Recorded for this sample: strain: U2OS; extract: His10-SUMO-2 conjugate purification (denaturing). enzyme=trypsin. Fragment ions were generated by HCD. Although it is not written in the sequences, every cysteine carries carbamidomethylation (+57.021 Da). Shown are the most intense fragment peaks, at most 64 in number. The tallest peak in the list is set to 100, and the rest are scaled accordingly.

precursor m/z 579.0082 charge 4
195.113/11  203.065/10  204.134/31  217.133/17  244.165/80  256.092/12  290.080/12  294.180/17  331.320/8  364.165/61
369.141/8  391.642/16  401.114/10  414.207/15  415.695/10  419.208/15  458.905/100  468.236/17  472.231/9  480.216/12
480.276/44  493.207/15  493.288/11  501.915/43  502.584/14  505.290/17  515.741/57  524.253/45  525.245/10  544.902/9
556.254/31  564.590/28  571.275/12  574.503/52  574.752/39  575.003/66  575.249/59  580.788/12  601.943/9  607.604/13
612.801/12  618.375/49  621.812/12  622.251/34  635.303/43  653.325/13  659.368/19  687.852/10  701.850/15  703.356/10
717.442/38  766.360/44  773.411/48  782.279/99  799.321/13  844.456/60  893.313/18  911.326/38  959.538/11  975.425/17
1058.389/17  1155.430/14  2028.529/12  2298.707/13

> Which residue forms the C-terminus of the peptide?
Lysine, written K.

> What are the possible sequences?
REQMEREAKPFECEECGK
Est. probability: 99%

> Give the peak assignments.
204.134 -> y2, 290.080 -> int EC, 364.165 -> y3, 391.642 -> y6 2+, 414.207 -> b3, 415.695 -> b6 2+, 419.208 -> b10 3+, 468.236 -> b11 3+, 480.216 -> b7 2+, 493.207 -> y4, 515.741 -> b8 2+, 564.590 -> b13 3+, 571.275 -> b9-NH3 2+, 574.503 -> p-H2O 4+, 574.752 -> p-NH3 4+, 575.003 -> p-NH3 4+ 13C, 575.249 -> p-NH3 4+ 13C2, 607.604 -> b14 3+, 622.251 -> y5, 701.850 -> b11 2+, 766.360 -> b12 2+, 782.279 -> y6, 893.313 -> y7-H2O, 911.326 -> y7, 975.425 -> b15 2+, 1058.389 -> y8, 1155.430 -> y9

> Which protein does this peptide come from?
Zinc finger protein 275 (ZNF275, Q9NSD4), residues 171 to 188.

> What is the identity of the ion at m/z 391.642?
The peak at m/z 391.642 belongs to y6 2+, i.e. the last 6 residues (CEECGK), charge 2+.

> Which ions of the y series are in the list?
y2, y3, y4, y5, y6, y7, y8 and y9.